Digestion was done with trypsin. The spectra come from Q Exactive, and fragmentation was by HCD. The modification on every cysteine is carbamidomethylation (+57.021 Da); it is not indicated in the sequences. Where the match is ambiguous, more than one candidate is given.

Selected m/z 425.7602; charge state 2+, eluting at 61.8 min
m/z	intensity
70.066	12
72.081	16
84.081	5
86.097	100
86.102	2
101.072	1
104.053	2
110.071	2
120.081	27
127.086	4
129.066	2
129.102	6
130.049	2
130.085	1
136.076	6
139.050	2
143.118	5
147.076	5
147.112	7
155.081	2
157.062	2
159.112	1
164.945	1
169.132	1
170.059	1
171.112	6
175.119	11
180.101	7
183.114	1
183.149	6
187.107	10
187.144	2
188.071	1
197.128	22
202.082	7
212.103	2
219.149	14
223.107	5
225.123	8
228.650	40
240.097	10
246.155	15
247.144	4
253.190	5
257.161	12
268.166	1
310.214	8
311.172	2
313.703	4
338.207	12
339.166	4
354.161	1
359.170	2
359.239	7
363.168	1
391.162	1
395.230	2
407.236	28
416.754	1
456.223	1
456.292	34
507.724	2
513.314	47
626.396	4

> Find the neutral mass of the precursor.
Take the m/z, subtract 1.00728, multiply what remains by 2, and you get 849.506 Da.

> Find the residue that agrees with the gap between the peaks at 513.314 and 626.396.
That is a gap of 113.082, so it matches leucine or isoleucine (L/I) (residue mass 113.084).

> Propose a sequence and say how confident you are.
{"[-17.0265]-QLLGPIAR": "99%"}

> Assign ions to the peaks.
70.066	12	immonium P
72.081	16	?
84.081	5	?
86.097	100	immonium L/I
86.102	2	?
101.072	1	immonium Q
104.053	2	?
110.071	2	?
120.081	27	?
127.086	4	int. GP-CO
129.066	2	?
129.102	6	?
130.049	2	?
130.085	1	?
136.076	6	?
139.050	2	?
143.118	5	int. LG-CO
147.076	5	?
147.112	7	?
155.081	2	int. GP
157.062	2	?
159.112	1	?
164.945	1	?
169.132	1	?
170.059	1	?
171.112	6	int. LG
175.119	11	y1
180.101	7	?
183.114	1	?
183.149	6	?
187.107	10	?
187.144	2	?
188.071	1	?
197.128	22	a2
202.082	7	?
212.103	2	?
219.149	14	?
223.107	5	?
225.123	8	b2
228.650	40	y4^2
240.097	10	?
246.155	15	y2
247.144	4	?
253.190	5	?
257.161	12	y5^2
268.166	1	int. LGP
310.214	8	a3
311.172	2	?
313.703	4	y6^2
338.207	12	b3
339.166	4	?
354.161	1	?
359.170	2	?
359.239	7	y3
363.168	1	?
391.162	1	?
395.230	2	b4
407.236	28	?
416.754	1	precursor-H2O^2
456.223	1	?
456.292	34	y4
507.724	2	?
513.314	47	y5
626.396	4	y6

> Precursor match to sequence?
Theory gives m/z 425.7609; the error is then -1.6 ppm.

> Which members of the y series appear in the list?
y1, y2, y3, y4, y5 and y6.

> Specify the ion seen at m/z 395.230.
Identity of m/z 395.230: b4 - the first 4 residues (QLLG), charge 1+.

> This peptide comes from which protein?
UDP-glucose:glycoprotein glucosyltransferase (PSYICH_LOCUS4125, A0A9P0GAM0), residues 1016 to 1023.